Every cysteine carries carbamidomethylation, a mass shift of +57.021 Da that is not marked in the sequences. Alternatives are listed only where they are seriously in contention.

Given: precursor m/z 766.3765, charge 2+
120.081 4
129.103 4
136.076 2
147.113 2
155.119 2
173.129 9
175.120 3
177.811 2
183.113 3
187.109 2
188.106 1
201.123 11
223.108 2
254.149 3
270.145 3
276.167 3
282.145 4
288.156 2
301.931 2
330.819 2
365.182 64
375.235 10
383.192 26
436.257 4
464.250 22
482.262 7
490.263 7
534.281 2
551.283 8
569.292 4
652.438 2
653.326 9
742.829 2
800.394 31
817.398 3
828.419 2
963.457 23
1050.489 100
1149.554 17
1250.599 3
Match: (pyro)-QAVTVSYFYDVTR
Assignment confidence: 99%
Modified residues: cyclisation to pyroglutamate on the N-terminus | Formula: C71H102N16O22 | Calculated monoisotopic mass: 1530.7355 Da | Error: +1.9 ppm | Explained intensity: 92% | Stretches of unproven order: Q1-V3
Peak identities: immonium F at 120.081, immonium Y at 136.076, internal VT-CO at 173.129, y1 at 175.120, internal VT-H2O at 183.113, internal VS at 187.109, internal VT at 201.123, a3 at 254.149, internal TVS-H2O at 270.145, y2 at 276.167, b3 at 282.145, internal TVS at 288.156, b4-H2O at 365.182, y3 at 375.235, b4 at 383.192, b5-H2O at 464.250, b5 at 482.262, y4 at 490.263, b6-H2O at 551.283, b6 at 569.292, y5 at 653.326, y6 at 800.394, y7 at 963.457, y8 at 1050.489, y9 at 1149.554, y10 at 1250.599

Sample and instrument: The sample under study is from Homo sapiens. Digestion enzyme: trypsin. Peptide fragmentation: HCD.